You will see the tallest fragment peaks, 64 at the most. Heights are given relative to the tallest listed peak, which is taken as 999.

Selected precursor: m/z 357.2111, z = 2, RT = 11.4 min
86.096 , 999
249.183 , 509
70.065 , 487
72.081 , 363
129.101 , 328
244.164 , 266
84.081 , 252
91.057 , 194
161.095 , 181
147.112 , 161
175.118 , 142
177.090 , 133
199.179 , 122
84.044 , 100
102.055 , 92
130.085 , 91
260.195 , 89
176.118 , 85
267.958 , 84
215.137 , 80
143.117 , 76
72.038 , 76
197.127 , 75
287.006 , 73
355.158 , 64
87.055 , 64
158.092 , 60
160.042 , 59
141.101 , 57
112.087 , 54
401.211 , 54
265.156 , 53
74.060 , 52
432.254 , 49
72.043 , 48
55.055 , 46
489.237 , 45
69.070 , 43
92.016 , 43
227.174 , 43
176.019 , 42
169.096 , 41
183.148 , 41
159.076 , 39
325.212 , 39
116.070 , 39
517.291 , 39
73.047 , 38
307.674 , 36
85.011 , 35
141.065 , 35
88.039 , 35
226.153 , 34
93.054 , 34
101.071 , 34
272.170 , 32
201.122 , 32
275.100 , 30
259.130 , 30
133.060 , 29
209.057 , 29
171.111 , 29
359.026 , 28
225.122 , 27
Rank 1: VPAADLK, 85%
Modifications: none
Chemical formula: C32H56N8O10
Calculated monoisotopic mass: 712.4119 Da
Matched intensity: 45%
Backbone bonds with an ion: 4 of 6
Protein: Putative ATPase, AAA family (NITMOv2_0800, A0A0K2G8G9)
Taxon: Nitrospira moscoviensis
Fragment ions:
86.096 , 999 = immonium L/I
249.183 , 509 = n/a
70.065 , 487 = immonium P
72.081 , 363 = immonium V
129.101 , 328 = y1-18
244.164 , 266 = n/a
84.081 , 252 = immonium K-17
91.057 , 194 = n/a
161.095 , 181 = n/a
147.112 , 161 = y1
175.118 , 142 = n/a
177.090 , 133 = n/a
199.179 , 122 = n/a
84.044 , 100 = n/a
102.055 , 92 = n/a
130.085 , 91 = y1-17
260.195 , 89 = y2
176.118 , 85 = n/a
267.958 , 84 = n/a
215.137 , 80 = n/a
143.117 , 76 = n/a
72.038 , 76 = n/a
197.127 , 75 = b2
287.006 , 73 = n/a
355.158 , 64 = PAAD internal
87.055 , 64 = n/a
158.092 , 60 = n/a
160.042 , 59 = n/a
141.101 , 57 = n/a
112.087 , 54 = n/a
401.211 , 54 = n/a
265.156 , 53 = n/a
74.060 , 52 = n/a
432.254 , 49 = n/a
72.043 , 48 = n/a
55.055 , 46 = n/a
489.237 , 45 = n/a
69.070 , 43 = n/a
92.016 , 43 = n/a
227.174 , 43 = n/a
176.019 , 42 = n/a
169.096 , 41 = n/a
183.148 , 41 = n/a
159.076 , 39 = n/a
325.212 , 39 = n/a
116.070 , 39 = n/a
517.291 , 39 = y5
73.047 , 38 = n/a
307.674 , 36 = y6(2+)
85.011 , 35 = n/a
141.065 , 35 = n/a
88.039 , 35 = immonium D
226.153 , 34 = n/a
93.054 , 34 = n/a
101.071 , 34 = n/a
272.170 , 32 = n/a
201.122 , 32 = n/a
275.100 , 30 = n/a
259.130 , 30 = n/a
133.060 , 29 = n/a
209.057 , 29 = n/a
171.111 , 29 = n/a
359.026 , 28 = n/a
225.122 , 27 = n/a

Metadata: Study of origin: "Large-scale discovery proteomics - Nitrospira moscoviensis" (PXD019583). Taxon: Nitrospira moscoviensis. Conditions of this sample: run type: fraction series; strain: M-1; genome: NZ_CP011801.1; material: cells; medium: NOB mineral salts medium with nitrite; setting: membrane bioreactor, steady state; extract: soluble protein fraction, high pH reversed-phase fractionated; fraction: high pH fraction 1. The protease used was trypsin. Data acquired on Q Exactive.